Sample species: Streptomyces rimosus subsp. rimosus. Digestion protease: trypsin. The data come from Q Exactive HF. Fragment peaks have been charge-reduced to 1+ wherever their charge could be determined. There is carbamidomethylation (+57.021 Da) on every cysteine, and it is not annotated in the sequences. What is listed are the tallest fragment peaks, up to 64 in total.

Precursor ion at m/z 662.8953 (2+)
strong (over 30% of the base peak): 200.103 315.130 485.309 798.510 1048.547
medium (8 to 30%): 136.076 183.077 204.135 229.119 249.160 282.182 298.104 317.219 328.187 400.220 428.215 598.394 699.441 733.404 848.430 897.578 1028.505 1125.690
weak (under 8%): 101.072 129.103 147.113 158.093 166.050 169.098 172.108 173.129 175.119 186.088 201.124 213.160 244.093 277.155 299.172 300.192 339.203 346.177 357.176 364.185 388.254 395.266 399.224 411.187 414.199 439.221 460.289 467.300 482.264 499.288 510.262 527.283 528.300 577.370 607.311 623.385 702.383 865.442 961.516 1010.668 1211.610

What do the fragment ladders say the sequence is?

The 2+ precursor at m/z 662.8953 corresponds to a neutral mass of 1323.776 Da.

From a start of water plus a proton (19.018), the y ions read from the C-terminal end:
y1 147.113: +128.095 = K
y2 204.135: +57.022 = G
y3 317.219: +113.084 = L/I
y4 388.254: +71.035 = A
y5 485.309: +97.055 = P
y6 598.394: +113.085 = L/I
y7 699.441: +101.047 = T
y8 798.510: +99.069 = V
y9 897.578: +99.068 = V
y10 1010.668: +113.090 = L/I
y11 1125.690: +115.022 = D
From: last y ion; to: whole peptide (MH+); difference: 199.09 = a gap that could be A + Q

b ions read from the N-terminal end; the starting point is a proton (1.007):
b2 200.103: +199.096 = a gap that could be A + Q
b3 315.130: +115.027 = D
b4 428.215: +113.085 = L/I
b5 527.283: +99.068 = V

Sequence with mass gaps: (199.096 Da)DLVVTLPALGK. Each L may be isoleucine.

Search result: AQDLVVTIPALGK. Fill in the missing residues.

- AQ: calculated 199.096, observed 199.096
Peptide mass: 1323.776 Da (calculated).

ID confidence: 0.99
Peaks accounted for: 101.072: immonium Q, 129.103: y1-H2O, 147.113: y1, 169.098: int. PA, 172.108: a2, 173.129: int. VT-CO, 183.077: b2-NH3, 200.103: b2, 201.124: int. VT, 204.135: y2, 213.160: int. LV, 229.119: int. DL, 244.093: int. QD, 282.182: int. IPA, 298.104: b3-NH3, 300.192: y3-NH3, 315.130: b3, 317.219: y3, 328.187: int. DLV, 339.203: int. PALG, 357.176: int. QDL, 388.254: y4, 395.266: int. IPAL, 400.220: a4, 411.187: b4-NH3, 428.215: b4, 485.309: y5, 499.288: a5, 510.262: b5-NH3, 527.283: b5, 598.394: y6, 699.441: y7, 798.510: y8, 897.578: y9, 1010.668: y10, 1125.690: y11